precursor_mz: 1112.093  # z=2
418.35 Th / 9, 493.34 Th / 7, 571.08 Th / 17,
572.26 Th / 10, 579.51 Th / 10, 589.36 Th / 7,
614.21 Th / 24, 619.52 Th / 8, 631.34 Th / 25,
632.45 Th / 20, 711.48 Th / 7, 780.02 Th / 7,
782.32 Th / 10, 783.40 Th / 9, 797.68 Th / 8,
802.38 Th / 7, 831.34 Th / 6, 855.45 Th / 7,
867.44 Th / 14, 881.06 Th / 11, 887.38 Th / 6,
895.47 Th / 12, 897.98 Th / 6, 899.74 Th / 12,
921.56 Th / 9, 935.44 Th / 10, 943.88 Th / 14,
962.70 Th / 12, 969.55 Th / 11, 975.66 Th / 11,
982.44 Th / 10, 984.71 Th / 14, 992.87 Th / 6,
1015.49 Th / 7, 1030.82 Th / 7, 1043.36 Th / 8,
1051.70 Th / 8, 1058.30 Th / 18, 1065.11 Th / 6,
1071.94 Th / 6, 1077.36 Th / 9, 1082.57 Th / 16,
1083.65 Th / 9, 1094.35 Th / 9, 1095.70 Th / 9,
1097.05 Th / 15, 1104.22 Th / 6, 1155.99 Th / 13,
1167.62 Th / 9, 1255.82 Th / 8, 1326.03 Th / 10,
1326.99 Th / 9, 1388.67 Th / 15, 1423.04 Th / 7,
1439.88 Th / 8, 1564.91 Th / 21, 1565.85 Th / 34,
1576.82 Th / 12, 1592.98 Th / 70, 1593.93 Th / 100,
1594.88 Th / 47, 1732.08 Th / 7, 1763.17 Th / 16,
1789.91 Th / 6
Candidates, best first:
1. SHIHRPGIAVGGHC[Carbamidomethyl]IPVYPR: moderate
Fragment ions: {"y15": 1592.98, "y17^2+": 943.88, "b9": 969.55, "y3-NH3": 418.35, "y7-NH3": 887.38, "y16-NH3": 1732.08, "b6-NH3": 711.48, "b10-NH3": 1051.70, "a15": 1564.91, "b5-NH3 or y5-NH3": 614.21, "y5 or b5": 631.34}

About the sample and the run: Sample from Cutibacterium granulosum DSM 20700. Proteolysis was carried out with trypsin. The fragmentation method was CID, and the measurements were made on Orbitrap Fusion Lumos. The fragment scans are low resolution (about ±0.5 m/z).